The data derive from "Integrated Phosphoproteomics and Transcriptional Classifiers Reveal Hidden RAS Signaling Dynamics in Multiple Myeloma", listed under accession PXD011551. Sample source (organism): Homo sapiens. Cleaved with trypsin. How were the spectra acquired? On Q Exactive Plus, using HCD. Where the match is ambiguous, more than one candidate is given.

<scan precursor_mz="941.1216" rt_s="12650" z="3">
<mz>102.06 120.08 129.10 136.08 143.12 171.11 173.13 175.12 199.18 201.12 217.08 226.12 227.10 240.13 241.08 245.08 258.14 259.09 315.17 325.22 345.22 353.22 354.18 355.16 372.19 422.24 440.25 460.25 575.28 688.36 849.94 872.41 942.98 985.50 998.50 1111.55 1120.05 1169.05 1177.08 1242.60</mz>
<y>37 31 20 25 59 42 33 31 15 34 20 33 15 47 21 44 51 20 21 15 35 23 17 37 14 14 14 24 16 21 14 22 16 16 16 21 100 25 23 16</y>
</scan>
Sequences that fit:
* GISLNPEQWSQLKEQIS(ph)DIDDAVR (confidence 99%)
Modified residues: phosphorylation on S17
Formula: C118H190N33O45P
Bond coverage: 7 of 23
Source protein: Activated RNA polymerase II transcriptional coactivator p15 (SUB1, P53999)
Residues: 102-125
Neutral mass: 2820.343 Da
Stretches of unproven order: G1-I2, L4-D18, A22-V23
Assigned peaks: 102.06 is imm E, 143.12 is a2, 171.11 is b2, 173.13 is int(IS-CO), 175.12 is y1, 201.12 is int(IS), 227.10 is int(PE), 240.13 is b3-H2O, 258.14 is b3, 315.17 is int(SLN), 345.22 is y3, 353.22 is b4-H2O, 355.16 is int(PEQ), 460.25 is y4, 575.28 is y5, 688.36 is y6, 849.94 is y15-H3PO4^2, 872.41 is y8-H3PO4, 942.98 is y16-H3PO4^2, 985.50 is y9-H3PO4, 1120.05 is y19-H3PO4^2, 1177.08 is y20-H3PO4^2, 1242.60 is y11-H3PO4